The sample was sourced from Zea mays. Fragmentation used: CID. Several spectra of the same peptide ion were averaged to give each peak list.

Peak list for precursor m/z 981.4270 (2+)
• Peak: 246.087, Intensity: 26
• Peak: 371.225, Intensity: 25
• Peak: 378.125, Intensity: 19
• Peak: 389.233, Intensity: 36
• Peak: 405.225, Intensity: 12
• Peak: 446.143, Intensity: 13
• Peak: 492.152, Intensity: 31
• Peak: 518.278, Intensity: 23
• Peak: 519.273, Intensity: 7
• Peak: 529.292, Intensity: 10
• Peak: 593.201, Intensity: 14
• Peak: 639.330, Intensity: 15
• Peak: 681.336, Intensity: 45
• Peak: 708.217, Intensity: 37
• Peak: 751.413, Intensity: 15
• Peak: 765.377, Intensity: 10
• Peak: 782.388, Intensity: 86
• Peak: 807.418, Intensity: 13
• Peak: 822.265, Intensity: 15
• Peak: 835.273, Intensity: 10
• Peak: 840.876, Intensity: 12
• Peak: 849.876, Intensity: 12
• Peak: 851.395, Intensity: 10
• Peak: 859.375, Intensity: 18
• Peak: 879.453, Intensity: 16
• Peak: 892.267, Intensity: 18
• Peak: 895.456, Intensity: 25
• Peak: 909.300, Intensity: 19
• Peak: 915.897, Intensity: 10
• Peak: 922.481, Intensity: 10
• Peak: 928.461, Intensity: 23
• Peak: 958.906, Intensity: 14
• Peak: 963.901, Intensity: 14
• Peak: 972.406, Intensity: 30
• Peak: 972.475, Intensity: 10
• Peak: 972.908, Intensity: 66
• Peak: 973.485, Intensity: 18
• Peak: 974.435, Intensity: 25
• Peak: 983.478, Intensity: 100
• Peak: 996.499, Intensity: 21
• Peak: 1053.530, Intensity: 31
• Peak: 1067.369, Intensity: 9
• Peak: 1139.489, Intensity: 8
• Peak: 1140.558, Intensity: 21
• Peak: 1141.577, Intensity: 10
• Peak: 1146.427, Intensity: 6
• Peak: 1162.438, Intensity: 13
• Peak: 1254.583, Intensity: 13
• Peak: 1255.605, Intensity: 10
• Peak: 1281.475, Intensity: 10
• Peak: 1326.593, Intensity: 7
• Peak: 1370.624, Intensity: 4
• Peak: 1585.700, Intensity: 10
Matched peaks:
y3 +ELK 389.233
y4 +E 518.278
y5 +Y 681.336
y6 +T 782.388
y7 +I 895.456
y8 +T 996.499
y9 +G 1053.530
y10 +S 1140.558
y11 +N 1254.583
y14 +DTD 1585.700
y16^2+ +NM 915.897
b2 +MN 246.087
b4 +MD 492.152
b5 +T 593.201
b6 +D 708.217
b7 +N 822.265
b8 +S 909.300
b10 +GT 1067.369
b12 +IT 1281.475
y3-H2O 371.225
y6-NH3 765.377
y15-H2O^2+ 849.876
b8-NH3 892.267
b11-H2O 1162.438
prec-H2O^2+ 972.406
prec-NH3^2+ 972.908
internal DTDN 446.143
y4 isotope 519.273
y10 isotope 1141.577
y11 isotope 1255.605
Suggested sequence: MNMDTDNSGTITYEELK
Confidence: very strong
Bond coverage: 14 of 16